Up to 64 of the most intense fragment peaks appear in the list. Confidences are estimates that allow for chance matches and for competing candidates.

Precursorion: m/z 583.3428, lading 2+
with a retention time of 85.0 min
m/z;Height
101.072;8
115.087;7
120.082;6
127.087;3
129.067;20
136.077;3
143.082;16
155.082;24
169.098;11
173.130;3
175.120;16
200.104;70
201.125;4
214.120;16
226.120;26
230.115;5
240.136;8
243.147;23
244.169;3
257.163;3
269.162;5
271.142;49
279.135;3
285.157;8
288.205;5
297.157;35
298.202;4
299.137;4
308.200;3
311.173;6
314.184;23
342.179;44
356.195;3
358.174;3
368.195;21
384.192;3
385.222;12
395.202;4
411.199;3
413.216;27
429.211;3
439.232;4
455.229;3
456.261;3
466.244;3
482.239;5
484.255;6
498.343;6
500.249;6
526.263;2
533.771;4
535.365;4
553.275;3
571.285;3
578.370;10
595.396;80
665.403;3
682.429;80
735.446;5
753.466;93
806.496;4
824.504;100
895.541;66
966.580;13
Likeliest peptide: GAAAAAASPPLLR, firm, 99%
Modified residues: none
Formula: C51H88N16O15
Theoretical neutral mass: 1164.6615 Da
Precursor mass error: +8.2 ppm
Neutral mass: 1164.671 Da
Order not shown by the fragments: G1-A2, P10-L11
Assigned peaks: 824.504 [y8] | 753.466 [y7] | 682.429 [y6] | 595.396 [y5] | 200.104 [b3] | 895.541 [y9] | 271.142 [b4] | 342.179 [b5] | 413.216 [b6] | 314.184 [a5] | 243.147 [a4] | 129.067 [b2] | 214.120 [AAA internal] | 143.082 [AA internal] | 175.120 [y1] | 966.580 [y10] | 385.222 [a6] | 578.370 [y5-NH3] | 285.157 [AAAA internal] | 101.072 [a2] | 115.087 [AA-CO internal] | 498.343 [y4] | 484.255 [b7] | 288.205 [y2] | 230.115 [AAS internal] | 806.496 [y8-H2O] | 395.202 [b6-H2O] | 571.285 [b8] | 466.244 [b7-H2O] | 665.403 [y6-NH3] | 456.261 [a7] | 308.200 [PPL internal] | 553.275 [b8-H2O]

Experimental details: Source organism: Homo sapiens. Sample details: method: Q Exactive, LC-MS/MS. Fragmentation mode: HCD.